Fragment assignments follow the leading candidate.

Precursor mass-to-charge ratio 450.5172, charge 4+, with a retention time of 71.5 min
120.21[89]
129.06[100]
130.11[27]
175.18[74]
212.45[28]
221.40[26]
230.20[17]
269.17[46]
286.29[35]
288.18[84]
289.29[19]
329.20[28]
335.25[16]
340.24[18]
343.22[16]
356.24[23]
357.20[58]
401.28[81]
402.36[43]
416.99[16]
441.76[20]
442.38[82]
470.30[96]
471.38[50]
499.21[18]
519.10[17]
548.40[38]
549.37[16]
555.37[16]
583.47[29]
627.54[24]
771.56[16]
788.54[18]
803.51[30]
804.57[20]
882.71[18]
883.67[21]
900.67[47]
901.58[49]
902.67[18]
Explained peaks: 470.30 is b4, 120.21 is imm(F), 288.18 is y2, 401.28 is y3, 175.18 is y1, 357.20 is b3, 900.67 is y8, 269.17 is b2-NH3, 548.40 is y4, 286.29 is b2, 803.51 is y7, 583.47 is b5, 329.20 is a3, 804.57 is y7 13C, 340.24 is b3-NH3, 771.56 is b7, 555.37 is a5, 549.37 is y4 13C
Candidates, best first:
1. ERAILSTKPPGTFLLR (firm)
Precursor error: -3.8 ppm | Intensity explained: 55% | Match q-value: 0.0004 | Source protein: Signal transducer and activator of transcription 3 (STAT3, P40763) | Location: 594-609 | Precursor neutral mass: 1798.040 Da | Residues the ladder does not order: E1-R2, S6-T7, P10-T12

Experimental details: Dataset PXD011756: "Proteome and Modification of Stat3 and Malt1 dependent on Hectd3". In terms of species, the sample is from Homo sapiens. Sample conditions: strain: HEK293T; material: cells; treatment: Xpress-Hectd3 co-transfection; bait: Flag-Stat3 with HA-ubiquitin; extract: anti-Flag immunoprecipitation. Peptides were generated by digestion with trypsin. Measured on LTQ FT (HCD). Fragments were measured at unit resolution, so match them within 0.5 m/z.